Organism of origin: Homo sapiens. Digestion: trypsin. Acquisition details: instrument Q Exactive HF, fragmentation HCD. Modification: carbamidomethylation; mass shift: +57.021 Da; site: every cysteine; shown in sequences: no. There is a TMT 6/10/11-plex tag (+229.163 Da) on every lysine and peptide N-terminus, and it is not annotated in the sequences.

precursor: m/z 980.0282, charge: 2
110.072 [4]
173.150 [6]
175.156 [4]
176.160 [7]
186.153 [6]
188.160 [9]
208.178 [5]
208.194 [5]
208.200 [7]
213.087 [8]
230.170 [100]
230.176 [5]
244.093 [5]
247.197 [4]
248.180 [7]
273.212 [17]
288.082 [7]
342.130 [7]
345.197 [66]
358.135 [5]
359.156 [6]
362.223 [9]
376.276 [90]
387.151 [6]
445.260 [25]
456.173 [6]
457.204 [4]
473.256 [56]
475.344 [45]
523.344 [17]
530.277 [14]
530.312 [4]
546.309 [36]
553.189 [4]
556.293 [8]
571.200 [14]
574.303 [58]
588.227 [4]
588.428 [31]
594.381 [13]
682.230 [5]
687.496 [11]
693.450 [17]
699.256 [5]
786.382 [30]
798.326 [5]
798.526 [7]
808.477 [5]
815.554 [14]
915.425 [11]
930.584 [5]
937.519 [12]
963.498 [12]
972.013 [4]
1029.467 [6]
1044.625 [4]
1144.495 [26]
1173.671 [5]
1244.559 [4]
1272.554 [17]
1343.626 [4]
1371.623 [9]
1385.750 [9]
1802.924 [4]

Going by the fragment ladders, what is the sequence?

Precursor (2+) at m/z 980.0282: neutral mass 1958.042 Da.

Beginning at water plus a proton (19.018), read the y ions from the C-terminus:
y1 376.276: +357.258 = K(+229.16)
y2 475.344: +99.068 = V
y3 588.428: +113.084 = L/I
y4 687.496: +99.068 = V
y5 815.554: +128.058 = Q
y6 930.584: +115.030 = D
y7 1044.625: +114.041 = N
y8 1173.671: +129.046 = E
y10 1385.750: +212.079 = possibly D + P (order not shown)
From the last y ion to the whole peptide (MH+): 573.30 = an unread stretch

b ladder, read from the N-terminal end, beginning with a proton (1.007):
b1 345.197: +344.190 = D with the terminal +229.16
b2 473.256: +128.059 = Q
b3 574.303: +101.047 = T
b5 786.382: +212.079 = possibly D + P (order not shown)
b6 915.425: +129.043 = E
b7 1029.467: +114.042 = N
b8 1144.495: +115.028 = D
b9 1272.554: +128.059 = Q
b10 1371.623: +99.069 = V
Interval from the last b ion to the full peptide (MH+ less H2O): 569.42 = an unread stretch

These steps get as far as DQT[212.079]ENDQVLVK, leaving the gaps open. I and L are not distinguished.

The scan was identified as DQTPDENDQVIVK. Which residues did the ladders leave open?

212.079: PD, 212.080 by calculation
Its calculated mass is 1958.036 Da, and the precursor gives 1958.042.

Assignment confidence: 0.99
Annotation: 230.170 -> cleaved tag | 376.276 -> y1 | 345.197 -> b1 | 574.303 -> b3 | 473.256 -> b2 | 475.344 -> y2 | 546.309 -> a3 | 588.428 -> y3 | 786.382 -> b5 | 1144.495 -> b8 | 445.260 -> a2 | 1272.554 -> b9 | 571.200 -> internal-PDEND | 815.554 -> y5 | 687.496 -> y4 | 915.425 -> b6 | 1385.750 -> y10 | 1371.623 -> b10 | 556.293 -> b3-H2O | 213.087 -> internal-PD | 342.130 -> internal-PDE | 798.526 -> y5-NH3 | 456.173 -> internal-PDEN | 1029.467 -> b7 | 244.093 -> internal-EN | 358.135 -> internal-NDQ | 699.256 -> internal-PDENDQ | 930.584 -> y6 | 1173.671 -> y8 | 1044.625 -> y7 | 457.204 -> internal-NDQV | 1244.559 -> a9 | 1343.626 -> a10